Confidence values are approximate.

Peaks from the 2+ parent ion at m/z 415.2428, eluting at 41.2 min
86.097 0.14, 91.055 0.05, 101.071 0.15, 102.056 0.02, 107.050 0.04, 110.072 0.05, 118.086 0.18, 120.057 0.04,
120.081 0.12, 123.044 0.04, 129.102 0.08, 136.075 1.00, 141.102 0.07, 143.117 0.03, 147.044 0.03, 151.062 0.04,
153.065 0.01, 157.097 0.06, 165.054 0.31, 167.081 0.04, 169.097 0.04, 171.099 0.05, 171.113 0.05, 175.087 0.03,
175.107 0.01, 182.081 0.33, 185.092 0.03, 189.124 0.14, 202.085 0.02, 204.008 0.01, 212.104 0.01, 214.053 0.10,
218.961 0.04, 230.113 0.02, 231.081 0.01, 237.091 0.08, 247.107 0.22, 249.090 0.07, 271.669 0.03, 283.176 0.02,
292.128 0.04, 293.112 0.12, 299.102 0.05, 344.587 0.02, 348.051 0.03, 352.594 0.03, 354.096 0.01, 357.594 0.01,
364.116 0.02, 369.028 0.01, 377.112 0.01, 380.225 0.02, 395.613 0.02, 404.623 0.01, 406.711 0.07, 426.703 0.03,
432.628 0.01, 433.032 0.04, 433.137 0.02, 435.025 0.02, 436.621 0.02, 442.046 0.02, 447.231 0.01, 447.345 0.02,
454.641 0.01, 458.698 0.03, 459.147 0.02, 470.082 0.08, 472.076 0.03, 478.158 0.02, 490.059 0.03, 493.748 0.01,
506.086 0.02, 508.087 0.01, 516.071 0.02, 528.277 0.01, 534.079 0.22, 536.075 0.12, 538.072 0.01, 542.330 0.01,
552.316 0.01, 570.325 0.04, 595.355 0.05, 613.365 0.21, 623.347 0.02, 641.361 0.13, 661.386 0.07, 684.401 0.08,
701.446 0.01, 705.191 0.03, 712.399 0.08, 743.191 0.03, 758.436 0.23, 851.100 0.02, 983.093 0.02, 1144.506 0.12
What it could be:
* APGKSSIAV [0.98]
Mods: none; Calculated monoisotopic mass: 828.4705 Da; Error: +0.6 ppm; Cleavages seen: 5 of 8; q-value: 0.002; Source protein: Amyloid-beta A4 precursor protein-binding family B member 3 (APBB3, O95704); Taxon: Homo sapiens; Precursor neutral mass: 828.471 Da; Order not fixed by the main ion series: G3-S6
Peak annotations:
mz,ion
86.097,Imm-L/I
118.086,y1
141.102,a2
169.097,b2
171.113,y2-H2O
189.124,y2
528.277,b6
613.365,a7
623.347,b7-H2O
641.361,b7
661.386,y7
684.401,a8
712.399,b8
758.436,y8

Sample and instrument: The sample analysed here came from Homo sapiens. Experimental condition: extract: MHC class I immunoprecipitated peptides. A protease was not used on the sample before the peptides were measured. The mass spectrometer used for acquisition was orbitrap.